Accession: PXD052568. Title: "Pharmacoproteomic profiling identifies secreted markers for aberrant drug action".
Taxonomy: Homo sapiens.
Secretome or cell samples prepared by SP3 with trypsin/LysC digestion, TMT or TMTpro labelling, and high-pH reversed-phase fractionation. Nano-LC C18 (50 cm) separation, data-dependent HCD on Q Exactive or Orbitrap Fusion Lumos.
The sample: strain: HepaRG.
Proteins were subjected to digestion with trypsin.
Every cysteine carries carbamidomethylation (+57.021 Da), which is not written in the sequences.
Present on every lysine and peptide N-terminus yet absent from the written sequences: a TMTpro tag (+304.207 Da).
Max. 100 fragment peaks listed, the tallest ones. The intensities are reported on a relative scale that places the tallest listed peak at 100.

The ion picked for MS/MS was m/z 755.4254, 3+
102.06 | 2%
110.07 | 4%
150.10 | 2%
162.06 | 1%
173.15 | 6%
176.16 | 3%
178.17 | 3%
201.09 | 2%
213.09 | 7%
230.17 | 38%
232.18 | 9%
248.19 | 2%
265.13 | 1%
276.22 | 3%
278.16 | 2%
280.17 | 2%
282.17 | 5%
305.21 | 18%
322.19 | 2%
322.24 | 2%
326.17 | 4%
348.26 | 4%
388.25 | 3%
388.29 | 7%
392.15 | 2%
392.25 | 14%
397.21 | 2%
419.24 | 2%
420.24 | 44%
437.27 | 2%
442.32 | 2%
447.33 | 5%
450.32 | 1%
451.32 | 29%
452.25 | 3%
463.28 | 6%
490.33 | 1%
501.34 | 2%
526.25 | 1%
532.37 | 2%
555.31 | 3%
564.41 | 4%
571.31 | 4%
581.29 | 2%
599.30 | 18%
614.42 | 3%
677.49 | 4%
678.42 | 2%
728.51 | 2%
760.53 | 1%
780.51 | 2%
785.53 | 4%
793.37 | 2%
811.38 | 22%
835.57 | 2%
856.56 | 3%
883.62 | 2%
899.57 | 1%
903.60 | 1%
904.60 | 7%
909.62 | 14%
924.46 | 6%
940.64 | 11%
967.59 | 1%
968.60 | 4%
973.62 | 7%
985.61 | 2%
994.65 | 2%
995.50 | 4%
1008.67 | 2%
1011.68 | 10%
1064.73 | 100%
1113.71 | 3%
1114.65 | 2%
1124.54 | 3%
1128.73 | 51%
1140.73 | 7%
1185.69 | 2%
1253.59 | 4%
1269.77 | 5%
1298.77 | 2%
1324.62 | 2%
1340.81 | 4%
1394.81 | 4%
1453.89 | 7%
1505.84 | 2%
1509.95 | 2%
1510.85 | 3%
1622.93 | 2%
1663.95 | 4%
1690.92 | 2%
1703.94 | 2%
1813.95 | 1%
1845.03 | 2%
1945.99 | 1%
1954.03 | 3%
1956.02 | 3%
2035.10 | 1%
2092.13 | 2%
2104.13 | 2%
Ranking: none found
Neutral mass: 2263.254 Da